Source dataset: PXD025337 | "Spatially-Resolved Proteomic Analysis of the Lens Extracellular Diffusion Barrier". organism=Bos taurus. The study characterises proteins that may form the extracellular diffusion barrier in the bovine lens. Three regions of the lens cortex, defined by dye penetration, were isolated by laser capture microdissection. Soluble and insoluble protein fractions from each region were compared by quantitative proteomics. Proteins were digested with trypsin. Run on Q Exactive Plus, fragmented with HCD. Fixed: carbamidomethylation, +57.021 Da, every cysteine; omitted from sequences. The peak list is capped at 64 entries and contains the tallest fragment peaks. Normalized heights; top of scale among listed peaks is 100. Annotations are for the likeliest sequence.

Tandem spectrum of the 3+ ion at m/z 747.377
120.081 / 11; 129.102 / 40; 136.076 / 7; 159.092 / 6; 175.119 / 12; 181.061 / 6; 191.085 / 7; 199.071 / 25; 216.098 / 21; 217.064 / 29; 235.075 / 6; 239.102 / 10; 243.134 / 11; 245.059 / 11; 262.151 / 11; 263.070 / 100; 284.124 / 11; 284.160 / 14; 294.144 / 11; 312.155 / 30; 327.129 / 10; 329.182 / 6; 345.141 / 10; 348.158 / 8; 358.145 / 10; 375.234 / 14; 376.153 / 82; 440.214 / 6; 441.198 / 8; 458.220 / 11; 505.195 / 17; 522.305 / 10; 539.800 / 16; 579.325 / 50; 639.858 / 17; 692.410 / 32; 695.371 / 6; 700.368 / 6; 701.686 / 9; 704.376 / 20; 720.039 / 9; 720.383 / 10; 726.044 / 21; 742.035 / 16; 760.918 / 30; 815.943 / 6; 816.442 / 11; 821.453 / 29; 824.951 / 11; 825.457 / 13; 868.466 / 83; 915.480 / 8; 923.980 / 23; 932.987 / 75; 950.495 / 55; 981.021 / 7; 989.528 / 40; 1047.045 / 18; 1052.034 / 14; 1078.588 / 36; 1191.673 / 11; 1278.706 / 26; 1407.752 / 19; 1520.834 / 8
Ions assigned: 175.12 -> y1 +R, 262.15 -> y2 +S, 375.23 -> y3 +L, 522.31 -> y4 +F, 579.33 -> y5 +G, 692.41 -> y6 +L, 821.45 -> y7 +E, 950.50 -> y8 +E, 1078.59 -> y9 +K, 539.80 -> y9++, 1191.67 -> y10 +L, 1278.71 -> y11 +S, 639.86 -> y11++, 1407.75 -> y12 +E, 704.38 -> y12++, 1520.83 -> y13 +I, 760.92 -> y13++, 824.95 -> y14++ +Q, 868.47 -> y15++ +S, 932.99 -> y16++ +E, 989.53 -> y17++ +L, 1047.05 -> y18++ +D, 263.07 -> b2 +M[+15.9949]D, 376.15 -> b3 +L, 505.20 -> b4 +E, 695.37 -> y12-H2O++, 815.94 -> y14-H2O++, 816.44 -> y14-NH3++, 923.98 -> y16-H2O++, 981.02 -> y17-NH3++, 199.07 -> b2-CH4SO, 245.06 -> b2-H2O, 312.16 -> b3-CH4SO, 358.15 -> b3-H2O, 441.20 -> b4-CH4SO, 235.08 -> a2, 348.16 -> a3, 726.04 -> parent-CH4SO+++, 216.10 -> internal SQ, 243.13 -> internal LE, 327.13 -> internal ESQ-H2O, 329.18 -> internal SQI, 345.14 -> internal ESQ, 120.08 -> Imm-F, 825.46 -> y14++ iso1
First choice: M[+15.9949]DLESQIESLKEELGFLSR
Estimated confidence: 99%
Chemical formula: C96H158N24O35S
Monoisotopic mass: 2239.1042 Da
Backbone bonds with an ion: 18 of 18
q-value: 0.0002
Source protein: Phakinin (BFSP2, Q28177)
Residues: 221-239
Organism: Bos taurus